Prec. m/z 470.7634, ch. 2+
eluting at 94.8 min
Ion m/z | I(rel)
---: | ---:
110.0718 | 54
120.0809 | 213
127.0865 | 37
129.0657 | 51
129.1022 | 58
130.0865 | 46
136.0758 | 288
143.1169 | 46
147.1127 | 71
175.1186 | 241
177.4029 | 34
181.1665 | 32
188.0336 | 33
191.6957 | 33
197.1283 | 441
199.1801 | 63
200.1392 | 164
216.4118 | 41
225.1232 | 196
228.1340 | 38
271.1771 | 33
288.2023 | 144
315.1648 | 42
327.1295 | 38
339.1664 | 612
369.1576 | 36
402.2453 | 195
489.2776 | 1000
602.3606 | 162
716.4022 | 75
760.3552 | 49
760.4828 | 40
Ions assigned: 175.1186 (y1+ +R), 288.2023 (y2+ +I), 402.2453 (y3+ +N), 489.2776 (y4+ +S), 602.3606 (y5+ +L), 716.4022 (y6+ +N), 225.1232 (b2+ +[Gln->pyro-Glu]-QI), 339.1664 (b3+ +N), 271.1771 (y2-NH3+), 197.1283 (a2+), 200.1392 (IN-CO internal), 228.1340 (IN internal), 315.1648 (NLS internal)
Shortlist:
- [Gln->pyro-Glu]-QINLSNIR (almost certain, 99%)
Modifications: cyclisation to pyroglutamate on the N-terminus | Elemental formula: C40H69N13O13 | Theoretical neutral mass: 939.5138 Da | Bonds covered: 6 of 7 | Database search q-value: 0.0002 | Protein match: Staphylococcal nuclease domain-containing protein 1 (Snd1, Q78PY7) | Location: 48-55

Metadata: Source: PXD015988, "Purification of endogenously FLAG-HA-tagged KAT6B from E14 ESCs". Source species: Mus musculus. Protease used: trypsin. MS2 spectra: HCD, acquired on Orbitrap Fusion Lumos.